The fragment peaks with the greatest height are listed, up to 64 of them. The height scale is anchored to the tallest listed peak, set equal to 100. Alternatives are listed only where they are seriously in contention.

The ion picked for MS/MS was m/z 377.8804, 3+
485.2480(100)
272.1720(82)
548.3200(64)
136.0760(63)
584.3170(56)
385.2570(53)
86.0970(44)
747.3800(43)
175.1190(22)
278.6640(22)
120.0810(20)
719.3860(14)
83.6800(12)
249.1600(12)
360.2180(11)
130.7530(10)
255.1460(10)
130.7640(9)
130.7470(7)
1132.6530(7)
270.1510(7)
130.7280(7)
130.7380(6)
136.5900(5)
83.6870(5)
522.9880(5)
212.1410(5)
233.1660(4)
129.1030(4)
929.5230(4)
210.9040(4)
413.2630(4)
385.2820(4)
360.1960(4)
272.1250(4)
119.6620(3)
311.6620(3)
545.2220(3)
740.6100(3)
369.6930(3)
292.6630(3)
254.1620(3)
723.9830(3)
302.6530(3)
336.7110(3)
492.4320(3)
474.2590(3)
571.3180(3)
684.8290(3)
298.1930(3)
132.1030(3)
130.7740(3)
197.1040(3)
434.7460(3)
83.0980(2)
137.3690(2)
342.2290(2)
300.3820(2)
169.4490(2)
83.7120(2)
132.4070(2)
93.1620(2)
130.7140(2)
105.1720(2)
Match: GRVGDVYIPR
Reliability: confident, 99%
Calculated monoisotopic mass: 1130.6196 Da
Precursor error: -0.2 ppm
Matched intensity: 70%
Peak identities: 485.2480 (b5), 272.1720 (y2), 548.3200 (y4), 136.0760 (imm Y), 584.3170 (b6), 385.2570 (y3), 86.0970 (imm L/I), 747.3800 (b7), 175.1190 (y1), 719.3860 (a7), 255.1460 (y2-NH3), 136.5900 (y2²⁺), 272.1250 (internal VGD), 292.6630 (b6²⁺), 254.1620 (y2-H2O), 197.1040 (b2-NH3)

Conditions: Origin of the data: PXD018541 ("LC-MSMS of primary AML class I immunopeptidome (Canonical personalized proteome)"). Organism: Homo sapiens. Enzyme: none (no digestion step). Data acquired on Q Exactive HF.